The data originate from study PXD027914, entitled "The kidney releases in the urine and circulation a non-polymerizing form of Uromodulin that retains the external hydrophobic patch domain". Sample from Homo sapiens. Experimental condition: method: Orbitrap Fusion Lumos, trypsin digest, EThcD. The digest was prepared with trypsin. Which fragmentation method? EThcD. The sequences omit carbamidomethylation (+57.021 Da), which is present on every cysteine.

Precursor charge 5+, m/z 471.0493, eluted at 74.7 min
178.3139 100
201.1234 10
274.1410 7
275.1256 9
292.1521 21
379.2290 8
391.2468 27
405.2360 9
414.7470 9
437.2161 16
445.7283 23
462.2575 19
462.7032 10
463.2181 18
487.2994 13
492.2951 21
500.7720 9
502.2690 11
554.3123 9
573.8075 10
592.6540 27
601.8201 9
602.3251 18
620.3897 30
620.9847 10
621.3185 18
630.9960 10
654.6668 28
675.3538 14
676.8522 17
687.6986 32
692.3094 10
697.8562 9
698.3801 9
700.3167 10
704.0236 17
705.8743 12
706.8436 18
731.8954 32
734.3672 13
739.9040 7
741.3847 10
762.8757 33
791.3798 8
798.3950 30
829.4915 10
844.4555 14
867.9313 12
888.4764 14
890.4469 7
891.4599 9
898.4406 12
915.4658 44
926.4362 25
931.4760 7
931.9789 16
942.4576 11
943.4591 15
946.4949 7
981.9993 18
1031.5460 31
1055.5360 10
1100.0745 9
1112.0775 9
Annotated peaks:
739.9040	y13²⁺
391.2468	z3 +FLK
492.2951	z4 +T
620.3897	z5 +K
379.2290	z6²⁺ +H
414.7470	z7²⁺ +A
500.7720	z9²⁺ +DG
601.8201	z11²⁺ +TT
675.3538	z12²⁺ +F
731.8954	z13²⁺ +L
554.3123	z15³⁺ +VV
888.4764	z16²⁺ +D
592.6540	z16³⁺
630.9960	z17³⁺ +D
687.6986	z19³⁺ +LG
275.1256	b2 +HH
437.2161	b8²⁺
292.1521	c2 +HH
405.2360	c3 +L
462.2575	c4 +G
692.3094	c6 +DD
791.3798	c7 +V
890.4469	c8 +V
445.7283	c8²⁺
502.2690	c9²⁺ +L
676.8522	c12²⁺ +FTT
734.3672	c13²⁺ +D
762.8757	c14²⁺ +G
798.3950	c15²⁺ +A
620.9847	c17³⁺ +HK
654.6668	c18³⁺ +T
741.3847	c20³⁺ +FL
829.4915	z7+H
621.3185	c17³⁺+i
Peptide call: HHLGDDVVLFTTDGAHKTFLK 99%
Formula: C107H163N29O31
Precursor error: +1.3 ppm
Explained intensity: 52%
Bond coverage: 17 of 20
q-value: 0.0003
Source protein: Beta-galactosidase (GLB1, P16278)